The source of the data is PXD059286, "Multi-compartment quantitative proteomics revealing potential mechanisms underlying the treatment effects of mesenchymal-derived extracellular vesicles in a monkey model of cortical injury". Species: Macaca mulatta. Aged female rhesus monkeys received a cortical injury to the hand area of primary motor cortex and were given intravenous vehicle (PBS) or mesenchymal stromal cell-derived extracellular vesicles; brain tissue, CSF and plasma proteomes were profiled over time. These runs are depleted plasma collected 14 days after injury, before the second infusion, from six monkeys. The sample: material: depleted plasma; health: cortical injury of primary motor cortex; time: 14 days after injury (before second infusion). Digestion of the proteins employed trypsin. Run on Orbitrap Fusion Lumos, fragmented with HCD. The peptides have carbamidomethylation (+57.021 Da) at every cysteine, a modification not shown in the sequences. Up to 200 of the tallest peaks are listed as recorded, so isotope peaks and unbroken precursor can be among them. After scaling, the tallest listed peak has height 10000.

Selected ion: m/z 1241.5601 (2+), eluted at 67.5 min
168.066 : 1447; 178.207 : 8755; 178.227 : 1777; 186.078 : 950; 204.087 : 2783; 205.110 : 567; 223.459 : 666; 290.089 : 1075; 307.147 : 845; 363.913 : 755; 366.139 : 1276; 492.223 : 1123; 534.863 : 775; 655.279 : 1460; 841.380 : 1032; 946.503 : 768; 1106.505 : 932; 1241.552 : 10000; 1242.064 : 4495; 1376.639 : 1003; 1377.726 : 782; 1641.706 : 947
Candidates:
* KAWRDCGMTPFYQSVYGQCK [0.90]
Modified residues: only the fixed ones
Formula: C109H160N30O31S3
Theoretical neutral mass: 2481.1028 Da
Mass error: +1.1 ppm
Matched intensity: 49%
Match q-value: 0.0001
Order not shown by the fragments: K1-T9, P10-Q13, S14-V15, G17-Q18, C19-K20
Assignments:
* 1241.55 = p++
* 1242.06 = p++ 13C
* 655.28 = y5+
* 492.22 = y4+
* 841.38 = y7+
* 1376.64 = y11+
* 1641.71 = b13+
* 1106.51 = b9+
* 307.15 = y2+